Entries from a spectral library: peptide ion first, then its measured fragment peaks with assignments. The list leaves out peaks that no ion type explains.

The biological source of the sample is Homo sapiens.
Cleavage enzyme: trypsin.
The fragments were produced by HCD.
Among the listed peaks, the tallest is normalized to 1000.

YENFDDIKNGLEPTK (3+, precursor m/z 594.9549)
120.081  73 imm(F)
129.102  277 y1-H2O
130.087  52 y1-NH3
136.076  1000 imm(Y)
147.113  175 y1
248.162  56 y2
265.118  512 a2
293.112  282 b2
345.213  423 y3
378.128  44 int FDD
407.156  46 b3
443.753  45 y8^2
456.244  45 y4-H2O
492.169  59 int NFDD
500.296  66 y9^2
615.327  50 y11^2
615.824  58 y11^2 13C
644.359  66 y6
688.854  149 y12^2
745.873  297 y13^2
758.407  276 y7
810.405  133 y14^2
886.491  79 y8
Confidence: confident